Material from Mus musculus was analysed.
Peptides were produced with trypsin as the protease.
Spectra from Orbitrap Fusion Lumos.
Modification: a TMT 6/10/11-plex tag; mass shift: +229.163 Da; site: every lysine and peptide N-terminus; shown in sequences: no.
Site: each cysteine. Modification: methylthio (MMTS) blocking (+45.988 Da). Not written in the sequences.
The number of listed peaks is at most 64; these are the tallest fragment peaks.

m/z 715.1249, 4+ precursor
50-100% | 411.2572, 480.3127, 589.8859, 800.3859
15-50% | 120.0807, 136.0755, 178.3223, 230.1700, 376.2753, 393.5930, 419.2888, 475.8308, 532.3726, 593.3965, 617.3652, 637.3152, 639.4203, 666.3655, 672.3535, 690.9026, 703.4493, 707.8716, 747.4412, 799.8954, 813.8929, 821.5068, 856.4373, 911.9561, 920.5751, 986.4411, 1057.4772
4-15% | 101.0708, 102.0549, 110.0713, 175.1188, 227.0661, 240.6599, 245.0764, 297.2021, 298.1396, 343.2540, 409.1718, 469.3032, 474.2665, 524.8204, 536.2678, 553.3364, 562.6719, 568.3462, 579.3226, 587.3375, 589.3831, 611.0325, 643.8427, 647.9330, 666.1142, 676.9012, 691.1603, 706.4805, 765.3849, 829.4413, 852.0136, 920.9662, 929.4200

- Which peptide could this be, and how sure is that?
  {"KLHIIDVQLS(+79.97)DAGEYTCVLR": "95%"}

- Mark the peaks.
  * 101.0708 = imm Q
* 102.0549 = imm E
* 110.0713 = imm H
* 136.0755 = imm Y
* 175.1188 = y1
* 230.1700 = cleaved tag
* 393.5930 = b6^3
* 419.2888 = b3^2
* 469.3032 = b8^3
* 475.8308 = b4^2
* 532.3726 = b5^2
* 536.2678 = y4
* 589.8859 = b6^2
* 637.3152 = y5
* 639.4203 = b7^2
* 703.4493 = b8^2
* 800.3859 = y6
* 852.0136 = b11-H3PO4^2
* 929.4200 = y7
* 986.4411 = y8
* 1057.4772 = y9

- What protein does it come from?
  Titin (Ttn, A2ASS6), residues 12963 to 12982.

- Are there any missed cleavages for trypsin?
  1, namely after K1.

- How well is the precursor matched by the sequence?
  Taking 715.1244 as the calculated m/z, the error equals +0.7 ppm.